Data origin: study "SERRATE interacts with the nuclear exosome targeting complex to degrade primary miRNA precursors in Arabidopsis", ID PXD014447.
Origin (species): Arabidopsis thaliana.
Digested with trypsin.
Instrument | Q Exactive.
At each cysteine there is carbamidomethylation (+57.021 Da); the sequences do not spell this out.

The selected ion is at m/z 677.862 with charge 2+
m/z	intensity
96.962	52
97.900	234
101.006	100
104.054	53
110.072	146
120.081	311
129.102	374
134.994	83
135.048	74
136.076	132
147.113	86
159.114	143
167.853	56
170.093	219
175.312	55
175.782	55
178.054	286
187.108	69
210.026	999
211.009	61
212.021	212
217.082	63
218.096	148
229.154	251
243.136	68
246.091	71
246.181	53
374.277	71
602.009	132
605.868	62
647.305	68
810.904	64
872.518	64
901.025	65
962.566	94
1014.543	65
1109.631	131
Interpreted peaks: y1 +K (147.113), y2 +V (246.181), y3 +K (374.277), y8 (962.566), y9 +F (1109.631), b2 +NM (246.091), y1-18 (129.102), y2-17 (229.154), a2 (218.096), immonium M (104.054), immonium F (120.081)
Top hit: NMFNFDLVKVK
Match probability: 99%
Calculated monoisotopic mass: 1353.7115 Da